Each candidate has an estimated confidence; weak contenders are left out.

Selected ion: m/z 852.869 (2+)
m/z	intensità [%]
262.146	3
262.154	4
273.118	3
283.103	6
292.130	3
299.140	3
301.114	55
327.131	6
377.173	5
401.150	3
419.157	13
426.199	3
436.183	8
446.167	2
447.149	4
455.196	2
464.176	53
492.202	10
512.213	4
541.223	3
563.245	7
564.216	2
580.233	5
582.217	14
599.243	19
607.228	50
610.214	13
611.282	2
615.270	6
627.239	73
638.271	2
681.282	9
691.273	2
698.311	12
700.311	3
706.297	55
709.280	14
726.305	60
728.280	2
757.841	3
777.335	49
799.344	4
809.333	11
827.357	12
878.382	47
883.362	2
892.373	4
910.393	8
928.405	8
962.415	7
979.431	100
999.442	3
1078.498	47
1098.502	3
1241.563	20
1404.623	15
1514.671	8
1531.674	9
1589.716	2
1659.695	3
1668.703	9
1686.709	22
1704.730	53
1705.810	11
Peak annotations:
m/z 262.154: y2 +SR
m/z 377.173: y3 +D
m/z 492.202: y4 +D
m/z 607.228: y5 +D
m/z 706.297: y6 +V
m/z 777.335: y7 +A
m/z 878.382: y8 +T
m/z 979.431: y9 +T
m/z 1078.498: y10 +V
m/z 1241.563: y11 +Y
m/z 1404.623: y12 +Y
m/z 1589.716: y14 +GQ
m/z 301.114: b3 +DGQ
m/z 464.176: b4 +Y
m/z 627.239: b5 +Y
m/z 726.305: b6 +V
m/z 827.357: b7 +T
m/z 928.405: b8 +T
m/z 999.442: b9 +A
m/z 1098.502: b10 +V
m/z 962.415: y9-NH3
m/z 1514.671: y13-H2O
m/z 757.841: y13-H2O^2
m/z 283.103: b3-H2O
m/z 446.167: b4-H2O
m/z 447.149: b4-NH3
m/z 610.214: b5-NH3
m/z 709.280: b6-NH3
m/z 910.393: b8-H2O
m/z 273.118: a3
m/z 436.183: a4
m/z 599.243: a5
m/z 698.311: a6
m/z 1704.730: prec
m/z 292.130: int QY
m/z 299.140: int YY-CO
m/z 327.131: int YY
m/z 426.199: int YYV
m/z 512.213: int GQYY
Peptide call: DGQYYVTTAVDDDSR, confident
PTMs: none; Formula: C71H105N19O30; Organism: Akkermansia muciniphila; Observed mass: 1703.723 Da

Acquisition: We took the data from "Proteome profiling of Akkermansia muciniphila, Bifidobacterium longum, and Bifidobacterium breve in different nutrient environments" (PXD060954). Biological source: Akkermansia muciniphila ATCC BAA-835. Sample conditions: strain: ATCC BAA-835; treatment: monoculture; medium: BHI base medium; material: cell pellet; time: 24 h. For digestion, trypsin was used. Instrument of acquisition: timsTOF Pro.